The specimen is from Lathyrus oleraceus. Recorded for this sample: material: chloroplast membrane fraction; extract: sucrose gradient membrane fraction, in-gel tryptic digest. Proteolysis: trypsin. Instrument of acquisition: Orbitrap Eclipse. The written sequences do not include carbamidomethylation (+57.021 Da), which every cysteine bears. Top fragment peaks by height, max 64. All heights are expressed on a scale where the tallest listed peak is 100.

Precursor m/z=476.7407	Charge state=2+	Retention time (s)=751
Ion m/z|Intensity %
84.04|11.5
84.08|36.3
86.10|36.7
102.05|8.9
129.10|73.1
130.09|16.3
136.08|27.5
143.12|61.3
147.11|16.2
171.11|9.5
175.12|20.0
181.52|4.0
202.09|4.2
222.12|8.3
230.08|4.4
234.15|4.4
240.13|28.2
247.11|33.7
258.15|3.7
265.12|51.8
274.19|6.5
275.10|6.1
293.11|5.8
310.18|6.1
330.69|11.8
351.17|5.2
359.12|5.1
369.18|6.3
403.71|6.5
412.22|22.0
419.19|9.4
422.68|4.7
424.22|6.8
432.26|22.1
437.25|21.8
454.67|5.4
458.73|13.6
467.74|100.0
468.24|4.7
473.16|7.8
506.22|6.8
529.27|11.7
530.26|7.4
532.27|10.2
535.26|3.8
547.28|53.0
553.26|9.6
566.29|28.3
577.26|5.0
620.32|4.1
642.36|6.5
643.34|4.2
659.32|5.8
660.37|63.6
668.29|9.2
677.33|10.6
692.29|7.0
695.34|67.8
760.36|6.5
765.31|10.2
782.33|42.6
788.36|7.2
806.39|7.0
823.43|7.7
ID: EYIDREK
Confidence: confident, 99%
Mods: none; Chemical formula: C41H65N11O15; Monoisotopic mass: 951.4662 Da; Bond coverage: 6 of 6; Measured neutral mass: 951.467 Da; Residues whose order the peaks leave open: none
Annotated peaks: 467.74 (p-H2O++), 129.10 (y1-H2O), 660.37 (y5), 547.28 (y4), 265.12 (a2), 86.10 (L/I immonium), 84.08 (K-NH3 immonium), 136.08 (Y immonium), 432.26 (y3), 412.22 (y6++), 130.09 (y1-NH3), 147.11 (y1), 330.69 (y5++), 529.27 (y4-H2O), 84.04 (E-H2O immonium), 677.33 (b5), 102.05 (a1), 823.43 (y6), 530.26 (y4-NH3), 788.36 (b6-H2O), 642.36 (y5-H2O), 403.71 (y6-NH3++), 275.10 (b2-H2O), 659.32 (b5-H2O), 293.11 (b2), 643.34 (y5-NH3), 258.15 (y2-H2O)
Probable second peptide in the scan: AVNDENYK, 2+, precursor 476.72. Ions: 171.11 (b2), 310.18 (y2), 424.22 (y3), 553.26 (y4), 668.29 (y5), 782.33 (y6)